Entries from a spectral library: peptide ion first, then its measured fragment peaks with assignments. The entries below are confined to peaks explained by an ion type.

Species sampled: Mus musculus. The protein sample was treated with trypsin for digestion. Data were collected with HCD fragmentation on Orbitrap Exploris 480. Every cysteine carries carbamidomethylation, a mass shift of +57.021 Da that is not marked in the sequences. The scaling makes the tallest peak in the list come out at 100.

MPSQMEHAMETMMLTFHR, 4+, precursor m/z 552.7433
110.0711 42 Imm-H
120.0805 25 Imm-F
157.0961 10 int(PS-CO)
158.0928 5 y1-NH3
175.1187 39 y1
185.0921 6 int(PS)
201.1060 5 a2
209.1040 7 int(HA)
216.0981 5 int(SQ)
230.1265 5 y3++
280.6507 8 y4++
295.1473 12 y2-NH3
312.1781 21 y2
337.1925 5 y5++
421.1703 9 b7++
456.6888 20 b8++
459.2458 44 y3
542.2836 5 y4-H2O
543.2658 6 y4-NH3
560.2930 100 y4
573.2333 11 int(PSQME)
586.7294 15 b10++
628.2452 25 b11-H2O++
637.2528 25 b11++
655.3677 6 y5-H2O
673.3776 63 y5
710.2939 5 int(PSQMEH)
804.4167 39 y6
912.3666 9 b8
935.4583 13 y7
1036.5018 11 y8
1165.5504 7 y9
1255.4896 9 b11-H2O
1273.4998 10 b11
1367.6281 6 y11
Conf.: 98%

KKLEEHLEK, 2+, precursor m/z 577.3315
110.0714 11 Imm-H
129.1022 100 y1-H2O
130.0865 14 y1-NH3
147.1126 23 y1
239.1855 4 b2-H2O
240.1710 4 b2-NH3
257.1972 9 b2
258.1441 15 y2-H2O
276.1562 9 y2
380.1959 7 int(EHL)
389.2358 7 y3
439.7612 4 b7++
504.2784 6 b8++
504.7731 7 y8-NH3++
509.2322 14 int(LEEH)
513.2841 17 y8++
526.2968 10 y4
568.3278 8 p-H2O++
568.8240 17 p-NH3++
628.3676 4 b5
637.3318 7 y5-H2O
655.3445 10 y5
765.4197 7 b6
784.3818 17 y6
878.5109 9 b7
879.4685 13 y7-H2O
897.4684 51 y7
1007.5547 11 b8
1025.5597 25 y8
Conf.: 99%

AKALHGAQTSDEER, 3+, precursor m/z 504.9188
110.0712 100 Imm-H
129.0652 8 int(GA)
175.1186 72 y1
183.1139 14 b2-NH3
195.0890 19 int(HG)
200.1403 21 b2
251.1514 9 int(LH)
261.1648 15 b5++
266.1264 10 int(HGA)
289.6772 18 b6++
304.1603 46 y2
322.1882 45 int(ALH)
433.2039 55 y3
493.3251 11 a5
521.3220 10 b5
548.2330 46 y4
556.2426 11 y10-H2O++
556.7335 29 y10-NH3++
565.2465 91 y10++
635.2619 93 y5
648.8044 13 y12-NH3++
657.3022 31 y12++
718.3076 13 y6-H2O
736.3098 91 y6
846.3715 9 y7-H2O
847.3483 26 y7-NH3
864.3605 31 y7
935.4172 21 y8
974.4357 10 y9-H2O
975.4207 20 y9-NH3
992.4252 97 y9
Conf.: 99%